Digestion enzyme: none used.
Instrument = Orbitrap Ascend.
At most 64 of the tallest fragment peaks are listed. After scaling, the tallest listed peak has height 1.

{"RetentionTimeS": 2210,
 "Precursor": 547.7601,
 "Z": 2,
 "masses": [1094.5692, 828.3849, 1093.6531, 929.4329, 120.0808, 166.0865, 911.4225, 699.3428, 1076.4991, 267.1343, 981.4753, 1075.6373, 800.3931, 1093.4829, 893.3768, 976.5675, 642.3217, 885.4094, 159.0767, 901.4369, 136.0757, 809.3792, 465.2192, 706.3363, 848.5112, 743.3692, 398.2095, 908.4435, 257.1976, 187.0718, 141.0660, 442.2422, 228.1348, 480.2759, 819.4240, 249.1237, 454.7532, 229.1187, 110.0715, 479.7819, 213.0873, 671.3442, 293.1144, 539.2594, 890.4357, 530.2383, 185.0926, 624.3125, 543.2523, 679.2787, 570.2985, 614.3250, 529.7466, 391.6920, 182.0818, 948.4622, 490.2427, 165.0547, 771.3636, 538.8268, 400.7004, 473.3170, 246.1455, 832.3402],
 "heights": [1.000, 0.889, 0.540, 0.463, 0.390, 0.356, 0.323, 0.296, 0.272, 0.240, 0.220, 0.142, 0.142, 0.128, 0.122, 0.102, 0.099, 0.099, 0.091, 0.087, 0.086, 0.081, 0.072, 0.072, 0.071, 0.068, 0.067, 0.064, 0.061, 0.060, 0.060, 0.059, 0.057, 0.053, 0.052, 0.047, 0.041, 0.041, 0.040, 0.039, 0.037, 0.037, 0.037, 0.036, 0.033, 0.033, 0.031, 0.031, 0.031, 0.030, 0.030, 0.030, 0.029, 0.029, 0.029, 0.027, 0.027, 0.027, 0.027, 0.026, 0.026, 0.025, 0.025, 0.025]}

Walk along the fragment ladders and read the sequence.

The neutral mass calculated from the precursor m/z 547.7601 and charge 2+ is 1093.506 Da.

The y series goes from the C-terminus, and its starting value is water plus a proton (19.018):
y1 166.0865: +147.0687 = F
y2 267.1343: +101.0478 = T
y 809.3792: +542.2449 = a gap, left open
y 908.4435: +99.0643 = V
Remainder from the last y ion to MH+: 186.07 = a gap that may be W, or A + D, or E + G (this step gives no order)

b series, reading in from the N-terminus, initial value a proton (1.007):
b 187.0718: +186.0645 = a gap that may be W, or A + D, or E + G (this step gives no order)
b 442.2422: +255.1704 = a gap that may be R + V (this step gives no order)
b 570.2985: +128.0563 = Q
b 699.3428: +129.0443 = E
b 828.3849: +129.0421 = E
b 929.4329: +101.0480 = T
Taking water and the last b ion from MH+ leaves 147.07 = F

b 442.2422 plus y 809.3792 differs from the neutral mass plus two protons by 156.10 = R

Together the steps give <gap 186.0645>VRQEETF, with each open stretch written as its mass.

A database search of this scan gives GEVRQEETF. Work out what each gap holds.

GE accounts for the 186.0645 gap (calc. 186.064).
Total: 1093.504 Da calculated, 1093.506 Da from the precursor.

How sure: 0.99
Annotation:
120.0808	F immonium
159.0767	a2
166.0865	y1
187.0718	b2
229.1187	internal EV
249.1237	y2-18
267.1343	y2
442.2422	b4
465.2192	b8(2+)
543.2523	internal RQEE
570.2985	b5
671.3442	a6
699.3428	b6
800.3931	a7
809.3792	y6
828.3849	b7
890.4357	y7-18
901.4369	a8
908.4435	y7
911.4225	b8-18
929.4329	b8